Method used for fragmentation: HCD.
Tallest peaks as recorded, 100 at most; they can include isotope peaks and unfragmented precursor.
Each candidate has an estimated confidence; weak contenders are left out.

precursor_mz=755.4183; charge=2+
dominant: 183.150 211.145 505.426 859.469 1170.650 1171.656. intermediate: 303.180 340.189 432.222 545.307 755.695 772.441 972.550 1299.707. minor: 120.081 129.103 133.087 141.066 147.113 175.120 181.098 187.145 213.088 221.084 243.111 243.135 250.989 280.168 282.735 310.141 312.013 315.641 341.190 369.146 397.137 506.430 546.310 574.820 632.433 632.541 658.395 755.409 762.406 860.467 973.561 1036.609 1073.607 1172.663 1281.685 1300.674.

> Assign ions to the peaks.
ion	m/z
y1	175.120
y2	303.180
y3	432.222
y4	545.307
y5	658.395
y6	772.441
y7	859.469
y8	972.550
y9	1073.607
y10	1170.650
y11	1299.707
b2	211.145
b3	340.189
y11-H2O	1281.685
a2	183.150
int(LE)	243.135
b3 M+1	341.190
y4 M+1	546.310
y7 M+1	860.467
y8 M+1	973.561
y10 M+1	1171.656
y10 M+2	1172.663

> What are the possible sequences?
PLEPTLSNIIEQR
How sure: secure, 99%
Competing matches: none in contention

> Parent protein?
ATPase GET3 (GET3, O43681), residues 23 to 35.

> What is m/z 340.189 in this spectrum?
It is b3 at m/z 340.189: the first 3 residues (PLE), charge 1+.

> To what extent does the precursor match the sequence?
Error +1.4 ppm vs. calculated m/z 755.4172.

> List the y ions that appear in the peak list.
y1, y2, y3, y4, y5, y6, y7, y8, y9, y10 and y11.